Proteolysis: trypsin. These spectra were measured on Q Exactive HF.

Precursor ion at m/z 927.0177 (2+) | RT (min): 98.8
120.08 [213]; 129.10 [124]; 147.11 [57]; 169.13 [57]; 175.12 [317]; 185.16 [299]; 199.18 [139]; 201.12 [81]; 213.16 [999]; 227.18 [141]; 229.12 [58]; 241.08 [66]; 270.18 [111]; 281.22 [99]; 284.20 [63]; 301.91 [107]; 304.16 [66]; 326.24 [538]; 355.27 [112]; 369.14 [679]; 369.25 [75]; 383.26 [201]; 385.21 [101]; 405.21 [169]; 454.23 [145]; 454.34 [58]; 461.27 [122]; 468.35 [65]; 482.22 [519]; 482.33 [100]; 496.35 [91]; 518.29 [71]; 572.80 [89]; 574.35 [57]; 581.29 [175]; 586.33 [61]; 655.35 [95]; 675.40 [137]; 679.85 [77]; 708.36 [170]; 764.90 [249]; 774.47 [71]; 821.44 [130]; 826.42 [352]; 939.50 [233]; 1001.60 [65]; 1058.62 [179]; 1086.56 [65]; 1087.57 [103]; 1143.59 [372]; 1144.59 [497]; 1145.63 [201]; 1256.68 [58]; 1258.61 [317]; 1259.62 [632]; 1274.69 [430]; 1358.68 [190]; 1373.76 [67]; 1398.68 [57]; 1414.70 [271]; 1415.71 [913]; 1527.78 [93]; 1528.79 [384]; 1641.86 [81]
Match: VLILGVN(deam)GFIGNHLTER
Confidence in the match: very high, 99%
Intensity explained: 43% | Cleavages seen: 14 of 16 | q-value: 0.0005 | Observed mass: 1852.021 Da | Order not shown by the fragments: V1-L2, G11-N12
Marked peaks: imm. F = 120.08 | y1 = 175.12 | a2 = 185.16 | b2 = 213.16 | int LGV = 270.18 | int ILG = 284.20 | y2 = 304.16 | b3 = 326.24 | int ILGV = 383.26 | int LGVN(deam) = 385.21 | y3 = 405.21 | a5 = 468.35 | b5 = 496.35 | y4 = 518.29 | y5 = 655.35 | y7 = 826.42 | y8 = 939.50 | y9 = 1086.56 | y10 = 1143.59 | y10 isotope = 1144.59 | y11 = 1258.61 | y13 = 1414.70 | y14 = 1527.78